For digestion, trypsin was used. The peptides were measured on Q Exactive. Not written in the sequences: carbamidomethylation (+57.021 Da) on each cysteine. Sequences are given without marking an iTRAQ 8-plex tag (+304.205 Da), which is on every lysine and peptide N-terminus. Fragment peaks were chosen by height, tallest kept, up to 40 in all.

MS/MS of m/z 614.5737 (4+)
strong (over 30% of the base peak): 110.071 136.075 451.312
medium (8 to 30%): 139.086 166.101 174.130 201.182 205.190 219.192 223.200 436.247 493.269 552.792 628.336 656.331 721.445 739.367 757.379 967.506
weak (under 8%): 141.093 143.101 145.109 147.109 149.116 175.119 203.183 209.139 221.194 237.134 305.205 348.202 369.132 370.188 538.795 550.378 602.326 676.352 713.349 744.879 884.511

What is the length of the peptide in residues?
16 amino acid residues.

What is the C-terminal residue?
Residue: lysine (K).

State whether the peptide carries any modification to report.
None to report.

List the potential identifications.
MGYTPLHVGCHYGNIK [0.99]

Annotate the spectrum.
imm H (110.071); imm Y (136.075); int HV-CO (209.139); int HV (237.134); int PLH (348.202); b1 (436.247); y1 (451.312); b2 (493.269); b7++ (552.792); b8++ (602.326); a3 (628.336); b3 (656.331); y9++ (676.352); b4-H2O (739.367); y10++ (744.879); b4 (757.379); b6 (967.506)